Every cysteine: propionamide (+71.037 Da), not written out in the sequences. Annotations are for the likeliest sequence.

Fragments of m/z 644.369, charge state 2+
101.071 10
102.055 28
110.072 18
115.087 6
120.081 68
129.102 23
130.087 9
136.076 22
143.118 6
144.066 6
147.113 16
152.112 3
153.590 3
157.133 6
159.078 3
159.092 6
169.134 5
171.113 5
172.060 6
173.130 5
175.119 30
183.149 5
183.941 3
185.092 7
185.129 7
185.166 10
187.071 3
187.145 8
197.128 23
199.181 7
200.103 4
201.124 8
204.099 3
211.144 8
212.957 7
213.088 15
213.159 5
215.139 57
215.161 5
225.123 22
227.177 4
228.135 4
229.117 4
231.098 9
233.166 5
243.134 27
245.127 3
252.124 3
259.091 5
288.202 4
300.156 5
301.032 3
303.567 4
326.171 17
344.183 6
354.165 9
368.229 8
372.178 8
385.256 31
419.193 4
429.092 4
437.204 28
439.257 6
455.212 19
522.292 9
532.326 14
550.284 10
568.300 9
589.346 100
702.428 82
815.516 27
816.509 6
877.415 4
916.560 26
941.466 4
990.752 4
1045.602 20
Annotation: 175.12 y1+; 288.20 y2+; 385.26 y3+; 532.33 y4+; 589.35 y5+; 702.43 y6+; 815.52 y7+; 916.56 y8+; 1045.60 y9+; 243.13 b2+; 372.18 b3+; 368.23 y3-NH3+; 225.12 b2-H2O+; 354.17 b3-H2O+; 455.21 b4-H2O+; 568.30 b5-H2O+; 102.06 a1+; 215.14 a2+; 344.18 a3+; 143.12 int(LG-CO); 171.11 int(LG); 183.15 int(PL-CO); 199.18 int(LL-CO); 211.14 int(PL); 213.09 int(ET-H2O); 227.18 int(LL); 231.10 int(ET); 245.13 int(FP); 120.08 imm. F
Shortlist:
#1 ELETLLGFPLR (99%)
Modifications: none
Calculated monoisotopic mass: 1286.7234 Da
Intensity explained: 64%
Cleavages seen: 9 of 10
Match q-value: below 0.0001
Order not shown by the fragments: E1-L2

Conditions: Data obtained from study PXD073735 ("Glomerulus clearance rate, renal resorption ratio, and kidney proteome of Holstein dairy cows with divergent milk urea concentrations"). Sample from Bos taurus. Experimental condition: strain: German Holstein; material: kidney cortex and medulla; medium: total mixed ration, 15% crude protein. Digestion enzyme: trypsin. The instrument was Q Exactive HF.